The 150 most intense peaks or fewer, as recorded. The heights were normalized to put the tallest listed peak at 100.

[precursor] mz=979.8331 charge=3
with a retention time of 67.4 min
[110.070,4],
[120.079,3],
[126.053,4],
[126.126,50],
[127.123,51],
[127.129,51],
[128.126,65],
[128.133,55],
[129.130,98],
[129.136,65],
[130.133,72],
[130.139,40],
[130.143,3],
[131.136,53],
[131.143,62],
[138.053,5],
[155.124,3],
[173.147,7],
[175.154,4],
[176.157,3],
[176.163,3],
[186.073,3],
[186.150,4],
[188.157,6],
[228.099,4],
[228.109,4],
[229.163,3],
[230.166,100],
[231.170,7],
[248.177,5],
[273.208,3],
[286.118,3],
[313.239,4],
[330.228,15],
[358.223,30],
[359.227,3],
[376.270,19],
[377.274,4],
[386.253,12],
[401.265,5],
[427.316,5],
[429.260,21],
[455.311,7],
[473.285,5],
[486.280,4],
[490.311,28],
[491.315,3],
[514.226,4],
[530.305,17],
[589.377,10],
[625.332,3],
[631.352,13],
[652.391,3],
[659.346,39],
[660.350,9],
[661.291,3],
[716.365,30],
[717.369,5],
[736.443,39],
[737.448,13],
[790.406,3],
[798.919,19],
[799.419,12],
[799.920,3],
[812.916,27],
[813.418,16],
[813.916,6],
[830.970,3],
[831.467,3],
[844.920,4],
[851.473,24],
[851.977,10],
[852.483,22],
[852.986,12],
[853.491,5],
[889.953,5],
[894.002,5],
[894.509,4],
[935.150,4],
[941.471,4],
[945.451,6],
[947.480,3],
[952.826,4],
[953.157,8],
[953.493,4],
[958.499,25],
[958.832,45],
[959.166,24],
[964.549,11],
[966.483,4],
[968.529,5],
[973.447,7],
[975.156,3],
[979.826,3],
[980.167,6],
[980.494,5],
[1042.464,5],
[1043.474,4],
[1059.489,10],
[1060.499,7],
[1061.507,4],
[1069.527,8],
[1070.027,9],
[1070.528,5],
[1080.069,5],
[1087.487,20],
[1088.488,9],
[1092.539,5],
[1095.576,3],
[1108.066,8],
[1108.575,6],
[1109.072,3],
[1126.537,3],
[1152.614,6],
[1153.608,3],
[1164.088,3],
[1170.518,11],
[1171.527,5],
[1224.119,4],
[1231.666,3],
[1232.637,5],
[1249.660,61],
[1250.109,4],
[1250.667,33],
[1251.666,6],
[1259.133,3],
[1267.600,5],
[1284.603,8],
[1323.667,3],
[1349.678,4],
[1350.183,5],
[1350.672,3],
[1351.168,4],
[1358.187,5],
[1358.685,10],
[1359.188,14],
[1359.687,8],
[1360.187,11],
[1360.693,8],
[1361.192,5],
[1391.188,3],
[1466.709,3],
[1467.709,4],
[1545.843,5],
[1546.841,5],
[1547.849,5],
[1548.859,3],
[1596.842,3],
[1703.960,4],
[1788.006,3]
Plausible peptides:
  (tmt)-QATEGPC(cam)NM(ox)PK(tmt)PGMLDFVNK(tmt) | almost certain
Calculated monoisotopic mass: 2936.5167 Da
Mass error: -13.3 ppm
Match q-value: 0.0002
Protein's organism: Mus musculus
Observed mass: 2936.477 Da
Peaks accounted for:
cleaved tag: 230.166
reporter ion: 129.130
reporter ion: 130.133
reporter ion: 129.136
reporter ion: 128.126
reporter ion: 131.143
y9: 1249.660
reporter ion: 128.133
reporter ion: 131.136
reporter ion: 127.123
reporter ion: 127.129
reporter ion: 126.126
precursor-CH4SO(3+) isotope: 958.832
reporter ion: 130.139
y4: 736.443
b4: 659.346
y9 isotope: 1250.667
b5: 716.365
b1: 358.223
y2: 490.311
precursor-CH4SO(3+): 958.499
y5: 851.473
precursor-CH4SO(3+) 2nd isotope: 959.166
y5 isotope: 852.483
b2: 429.260
b8: 1087.487
y1: 376.270
b3: 530.305
a1: 330.228
y4 isotope: 737.448
a4: 631.352
b9-CH4SO: 1170.518
y6: 964.549
y3: 589.377
a8: 1059.489
b8 isotope: 1088.488
b4 isotope: 660.350
internal-PK(tmt): 455.311
a8 isotope: 1060.499
cleaved tag isotope: 231.170
b7: 973.447
y8: 1152.614
y9 2nd isotope: 1251.666
a7: 945.451
precursor(3+) isotope: 980.167
a2: 401.265
b5 isotope: 717.369
b9-CH4SO isotope: 1171.527
y2-NH3: 473.285
y9-NH3: 1232.637
y5 2nd isotope: 853.491
internal-PK(tmt)-CO: 427.316
precursor(3+) 2nd isotope: 980.494
internal-PGMLD: 514.226
b11(2+): 844.920
a8 2nd isotope: 1061.507
y11: 1703.960
y1 isotope: 377.274
precursor(3+): 979.826
internal-PGMLDF: 661.291
immonium F: 120.079
reporter ion: 130.143
y2 isotope: 491.315
b1 isotope: 359.227
y9(2+): 625.332
y8 isotope: 1153.608
internal-PGM: 286.118

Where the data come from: The sample was obtained from Mus musculus. Recorded for this sample: run type: fraction series; material: striatum; mixed conditions: vehicle + L-dopa and sitagliptin + L-dopa; fraction: fraction 11. Cleavage enzyme: trypsin. Spectra were acquired by HCD fragmentation; the instrument was Orbitrap Exploris 240.